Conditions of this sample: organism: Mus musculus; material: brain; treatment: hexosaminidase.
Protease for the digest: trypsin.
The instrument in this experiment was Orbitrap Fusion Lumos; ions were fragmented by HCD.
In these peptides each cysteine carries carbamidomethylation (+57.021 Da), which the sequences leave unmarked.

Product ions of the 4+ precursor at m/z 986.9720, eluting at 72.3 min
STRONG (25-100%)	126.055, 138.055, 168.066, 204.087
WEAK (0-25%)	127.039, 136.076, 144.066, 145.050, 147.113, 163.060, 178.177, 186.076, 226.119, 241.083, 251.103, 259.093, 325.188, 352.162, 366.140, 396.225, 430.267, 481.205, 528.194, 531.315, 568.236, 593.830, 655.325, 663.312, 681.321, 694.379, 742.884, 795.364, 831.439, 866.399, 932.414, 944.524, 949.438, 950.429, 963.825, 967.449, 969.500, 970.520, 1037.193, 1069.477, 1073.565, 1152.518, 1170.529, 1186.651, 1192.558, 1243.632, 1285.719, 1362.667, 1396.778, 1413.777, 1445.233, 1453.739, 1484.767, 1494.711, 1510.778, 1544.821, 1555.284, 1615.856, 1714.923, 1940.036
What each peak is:
  147.113 y1
  430.267 y4
  531.315 y5
  694.379 y6
  831.439 y7
  944.524 y8
  1073.565 y9
  1186.651 y10
  593.830 y10^2
  396.225 y10^3
  1285.719 y11
  1413.777 y12
  1544.821 y13
  1615.856 y14
  1714.923 y15
  1940.036 y17
  970.520 y17^2
  352.162 b3
  481.205 b4
  568.236 b5
  681.321 b6
  795.364 b7
  866.399 b8
  967.449 b9
  1192.558 b11
  1362.667 b13
  663.312 b6-H2O
  949.438 b9-H2O
  950.429 b9-NH3
  138.055 HexNAc fragment oxonium
  144.066 HexNAc fragment oxonium
  168.066 HexNAc-2H2O oxonium
  186.076 HexNAc-H2O oxonium
  204.087 HexNAc oxonium
  366.140 HexHexNAc oxonium
  528.194 Hex2HexNAc oxonium
  969.500 Y0^3
  1037.193 Y1^3
  1453.739 Y0^2
  1555.284 Y1^2
  226.119 internal-PQ
  325.188 internal-PQV
  655.325 internal-PQVAMQ
  136.076 imm Y
Candidates:
1) VDHESLNATPQVAMQVLEIHYTPSVK carrying about 1038 Da of N-glycan of unsettled composition, probability 90%
Observed mass: 3943.859 Da